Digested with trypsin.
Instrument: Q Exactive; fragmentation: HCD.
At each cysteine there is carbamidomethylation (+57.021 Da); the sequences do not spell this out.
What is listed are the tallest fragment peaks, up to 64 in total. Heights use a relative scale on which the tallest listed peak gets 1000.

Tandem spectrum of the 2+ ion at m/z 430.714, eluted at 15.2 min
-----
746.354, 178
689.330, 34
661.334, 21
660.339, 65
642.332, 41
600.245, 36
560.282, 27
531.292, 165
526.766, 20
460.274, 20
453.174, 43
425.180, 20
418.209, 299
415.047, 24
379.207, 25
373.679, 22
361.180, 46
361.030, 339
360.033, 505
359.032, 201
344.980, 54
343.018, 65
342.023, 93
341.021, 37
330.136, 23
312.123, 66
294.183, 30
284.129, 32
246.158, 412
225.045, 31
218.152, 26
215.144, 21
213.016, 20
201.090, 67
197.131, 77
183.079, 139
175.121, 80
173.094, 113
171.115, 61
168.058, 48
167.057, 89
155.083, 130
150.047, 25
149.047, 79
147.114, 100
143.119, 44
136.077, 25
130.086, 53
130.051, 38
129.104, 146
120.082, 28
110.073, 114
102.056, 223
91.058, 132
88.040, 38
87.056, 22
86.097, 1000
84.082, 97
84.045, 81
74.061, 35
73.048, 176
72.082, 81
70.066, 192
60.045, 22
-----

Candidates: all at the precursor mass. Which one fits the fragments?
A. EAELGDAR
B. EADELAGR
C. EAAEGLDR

Which one? A, EAELGDAR. Per candidate, the matched b and y ions number 8 for A, 3 for B and 3 for C.

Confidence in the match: high, 99%
Ion assignments:
imm L/I: 86.097
y2: 246.158
y4: 418.209
a1: 102.056
y5: 531.292
b2-H2O: 183.079
a2: 173.094
imm E-H2O: 84.045
y1: 175.121
b2: 201.090
b3-H2O: 312.123
y6: 660.339
int LG: 171.115
y3: 361.180
int LG-CO: 143.119
y6-H2O: 642.332
imm D: 88.040
b3: 330.136